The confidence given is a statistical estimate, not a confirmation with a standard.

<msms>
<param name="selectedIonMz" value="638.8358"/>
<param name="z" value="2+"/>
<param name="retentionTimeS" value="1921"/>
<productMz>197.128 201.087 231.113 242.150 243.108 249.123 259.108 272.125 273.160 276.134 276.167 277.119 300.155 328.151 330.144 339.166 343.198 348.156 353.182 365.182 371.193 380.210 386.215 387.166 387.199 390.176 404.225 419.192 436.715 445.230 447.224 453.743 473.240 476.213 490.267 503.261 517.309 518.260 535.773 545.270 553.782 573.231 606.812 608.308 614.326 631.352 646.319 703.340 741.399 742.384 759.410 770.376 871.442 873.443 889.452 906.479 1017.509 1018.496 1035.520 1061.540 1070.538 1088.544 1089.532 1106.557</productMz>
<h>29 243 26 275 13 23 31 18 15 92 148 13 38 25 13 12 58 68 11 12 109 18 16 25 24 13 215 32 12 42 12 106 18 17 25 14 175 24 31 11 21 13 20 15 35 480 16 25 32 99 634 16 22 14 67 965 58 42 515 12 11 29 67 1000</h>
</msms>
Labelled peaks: 201.087: AE internal, 242.150: b3, 243.108: QN internal, 249.123: EF-CO internal, 259.108: EF-H2O internal, 276.134: FQ internal, 276.167: y2, 277.119: EF internal, 300.155: VAE internal, 330.144: AEF-H2O internal, 343.198: a4, 348.156: AEF internal, 353.182: b4-H2O, 371.193: b4, 380.210: y6++, 386.215: y3-H2O, 387.199: y3-NH3, 390.176: FQN internal, 404.225: y3, 445.230: y7-NH3++, 447.224: VAEF internal, 453.743: y7++, 476.213: AEFQ internal, 490.267: a5, 503.261: FQNL internal, 517.309: y4, 518.260: b5, 545.270: y9-NH3++, 553.782: y9++, 614.326: y5-NH3, 631.352: y5, 646.319: b6, 741.399: y6-H2O, 742.384: y6-NH3, 759.410: y6, 873.443: b8, 889.452: y7-NH3, 906.479: y7, 1017.509: y8-H2O, 1018.496: y8-NH3, 1035.520: y8, 1088.544: y9-H2O, 1089.532: y9-NH3, 1106.557: y9
What it could be:
  AVAEFQNLQTR, probability 99%
Chemical formula: C55H89N17O18
Calculated mass: 1275.6571 Da
Precursor mass error: -0.1 ppm
Intensity explained: 94%
Taxon: Chaetomium thermophilum
Precursor neutral mass: 1275.657 Da
Order not shown by the fragments: A1-V2, T10-R11

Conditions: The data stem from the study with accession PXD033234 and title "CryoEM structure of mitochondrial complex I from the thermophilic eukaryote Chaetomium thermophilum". Sample from Thermochaetoides thermophila. Recorded for this sample: material: purified mitochondrial complex I. Cleaved with trypsin. MS/MS on Orbitrap Fusion Lumos, fragmentation by HCD.